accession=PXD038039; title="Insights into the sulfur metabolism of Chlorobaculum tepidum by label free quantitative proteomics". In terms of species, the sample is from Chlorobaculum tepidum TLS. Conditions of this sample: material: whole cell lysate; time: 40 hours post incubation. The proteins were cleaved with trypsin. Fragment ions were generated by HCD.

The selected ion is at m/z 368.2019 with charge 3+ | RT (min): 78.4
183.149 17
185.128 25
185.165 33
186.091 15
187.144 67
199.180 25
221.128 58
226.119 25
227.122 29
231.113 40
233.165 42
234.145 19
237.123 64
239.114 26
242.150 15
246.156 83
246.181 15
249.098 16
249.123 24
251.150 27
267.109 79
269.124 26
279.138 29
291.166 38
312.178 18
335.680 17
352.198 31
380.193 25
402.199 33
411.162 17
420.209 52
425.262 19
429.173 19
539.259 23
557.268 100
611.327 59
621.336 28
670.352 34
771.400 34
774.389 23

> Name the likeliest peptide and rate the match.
{"AIFTIHEGSK": "99%"}

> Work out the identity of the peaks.
  557.268 y5
  420.209 y4
  291.166 y3
  670.352 y6
  771.400 y7
  402.199 y4-H2O
  352.198 int. TIH
  279.138 y5++
  380.193 int. IHE
  185.128 b2
  539.259 y5-H2O
  234.145 y2
  335.680 y6++
  411.162 int. HEGS

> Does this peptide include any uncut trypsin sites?
The peptide contains none.

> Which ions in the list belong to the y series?
y2, y3, y4, y5, y6 and y7.

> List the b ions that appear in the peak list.
b2.

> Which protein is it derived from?
Outer membrane protein assembly factor BamA (CT0266, Q8KFQ6), residues 202 to 211.